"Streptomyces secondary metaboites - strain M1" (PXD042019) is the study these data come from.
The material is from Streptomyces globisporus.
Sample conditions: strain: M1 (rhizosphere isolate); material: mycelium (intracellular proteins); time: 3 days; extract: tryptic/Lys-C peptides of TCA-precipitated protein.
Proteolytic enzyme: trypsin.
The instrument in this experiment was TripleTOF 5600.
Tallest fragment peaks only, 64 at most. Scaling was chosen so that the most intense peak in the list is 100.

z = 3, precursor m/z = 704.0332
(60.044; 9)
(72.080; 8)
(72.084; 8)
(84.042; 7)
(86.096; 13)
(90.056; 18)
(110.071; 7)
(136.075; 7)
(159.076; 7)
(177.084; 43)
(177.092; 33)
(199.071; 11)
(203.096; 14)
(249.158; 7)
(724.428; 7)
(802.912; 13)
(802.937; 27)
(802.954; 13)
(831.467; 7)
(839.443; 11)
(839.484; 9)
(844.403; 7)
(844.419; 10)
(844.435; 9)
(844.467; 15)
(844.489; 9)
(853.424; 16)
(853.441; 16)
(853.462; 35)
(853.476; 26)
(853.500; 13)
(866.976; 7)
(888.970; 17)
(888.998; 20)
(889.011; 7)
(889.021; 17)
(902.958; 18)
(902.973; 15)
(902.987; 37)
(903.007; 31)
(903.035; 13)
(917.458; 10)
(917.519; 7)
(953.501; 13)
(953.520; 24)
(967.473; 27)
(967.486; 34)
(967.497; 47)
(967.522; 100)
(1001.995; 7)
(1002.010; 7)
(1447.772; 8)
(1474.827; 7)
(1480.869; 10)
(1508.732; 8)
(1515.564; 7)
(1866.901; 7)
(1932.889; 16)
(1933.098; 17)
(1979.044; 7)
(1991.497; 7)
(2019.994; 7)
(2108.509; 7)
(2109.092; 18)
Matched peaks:
immonium S: 60.04
immonium V: 72.08
immonium L/I: 86.10
y1: 90.06
immonium Y: 136.08
y2-H2O: 159.08
y2: 177.08
a2: 249.16
b13^2: 802.94
b14-H2O^2: 844.44
b14^2: 853.44
b15^2: 902.99
y16^2: 917.46
b16^2: 967.50
b17-H2O^2: 1002.01
Hits:
1. IYTLMRERELGIETVESA | 90%
Chemical formula: C91H152N24O31S
Monoisotopic mass: 2109.0776 Da
Mass error: +0.1 ppm
Matched intensity: 26%
Protein's organism: Streptomyces globisporus
Precursor neutral mass: 2109.078 Da